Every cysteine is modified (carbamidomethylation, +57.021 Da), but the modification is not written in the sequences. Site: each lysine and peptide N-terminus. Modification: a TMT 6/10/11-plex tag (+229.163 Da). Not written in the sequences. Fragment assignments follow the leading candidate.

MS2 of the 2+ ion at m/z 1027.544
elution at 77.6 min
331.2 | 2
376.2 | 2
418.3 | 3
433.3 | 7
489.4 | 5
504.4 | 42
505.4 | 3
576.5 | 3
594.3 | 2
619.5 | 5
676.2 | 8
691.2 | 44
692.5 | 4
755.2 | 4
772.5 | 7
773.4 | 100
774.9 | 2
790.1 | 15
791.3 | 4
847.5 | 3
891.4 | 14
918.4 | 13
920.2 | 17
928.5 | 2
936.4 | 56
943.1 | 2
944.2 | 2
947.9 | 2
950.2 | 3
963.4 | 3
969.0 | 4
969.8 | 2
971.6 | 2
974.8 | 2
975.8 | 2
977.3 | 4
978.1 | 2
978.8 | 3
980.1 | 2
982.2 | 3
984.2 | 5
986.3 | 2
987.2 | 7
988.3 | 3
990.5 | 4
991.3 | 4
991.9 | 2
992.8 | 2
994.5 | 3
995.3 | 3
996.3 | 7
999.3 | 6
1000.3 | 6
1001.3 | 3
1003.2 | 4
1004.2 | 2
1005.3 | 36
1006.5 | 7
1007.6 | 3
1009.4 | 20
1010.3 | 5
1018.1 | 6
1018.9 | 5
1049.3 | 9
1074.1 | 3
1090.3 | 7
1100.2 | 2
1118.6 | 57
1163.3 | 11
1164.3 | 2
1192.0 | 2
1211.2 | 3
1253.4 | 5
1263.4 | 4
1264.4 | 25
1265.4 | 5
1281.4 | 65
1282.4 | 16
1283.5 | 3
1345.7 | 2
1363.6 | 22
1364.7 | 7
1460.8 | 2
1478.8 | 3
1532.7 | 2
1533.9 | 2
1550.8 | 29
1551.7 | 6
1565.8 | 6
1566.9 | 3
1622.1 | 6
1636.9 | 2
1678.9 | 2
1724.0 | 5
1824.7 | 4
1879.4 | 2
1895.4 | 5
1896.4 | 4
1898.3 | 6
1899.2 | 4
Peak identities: y1 at 376.2, y2 at 433.3, y3 at 504.4, y5 at 676.2, y6 at 773.4, y7 at 936.4, y8 at 1049.3, y9 at 1163.3, y11 at 1363.6, y12 at 1478.8, y13 at 1565.8, b1 at 331.2, b2 at 418.3, b5 at 691.2, b6 at 790.1, b7 at 891.4, b8 at 1005.3, b9 at 1118.6, b10 at 1281.4, b13 at 1550.8, y7-H2O at 918.4, b10-H2O at 1263.4, b13-H2O at 1532.7, y10 or b10-NH3 at 1264.4, y3 iso1 at 505.4, b6 iso1 at 791.3, y9 iso1 at 1164.3, b10 iso1 at 1282.4, y11 iso1 at 1364.7, b13 iso1 at 1551.7, y13 iso1 at 1566.9
Peptide: TSASDVTNIYPGDAGK
Confidence in the match: firm, 99%
Other possibilities: none
Mods: only the fixed ones | Formula: C83[13C]8H146N20[15N]2O31 | Theoretical neutral mass: 2053.0733 Da | Cleavages seen: 14 of 15 | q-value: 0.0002 | Precursor neutral mass: 2053.073 Da | Stretches of unproven order: G12-D13

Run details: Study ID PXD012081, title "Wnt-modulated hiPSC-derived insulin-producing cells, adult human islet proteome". The sample was sourced from Homo sapiens. The study tests whether modulating Wnt signalling (WNT3A, WNT4, WNT5A, WNT5B, WNT5A plus WNT5B, or the tankyrase inhibitor G007-LK) helps hiPSC-derived stage 7 insulin-producing cells mature toward adult human islets. Cells from three hiPSC lines at stages S6, S7 day 7, S7 day 14 and Wnt-modulated S7 cells, together with pooled adult human islets, were compared by TMT 11-plex global proteomics. Each LC-MS run is one basic-pH fraction of a multiplexed pool, so each run holds all conditions. Sample conditions: run type: fraction series; material: hiPSC-derived pancreatic endocrine cells and adult pancreatic islets (mixed in TMT pool); extract: basic pH reversed-phase peptide fraction. The peptides result from digestion with trypsin. Acquired on Orbitrap Fusion with CID. Fragment masses are of low resolution, good to about 0.5 m/z.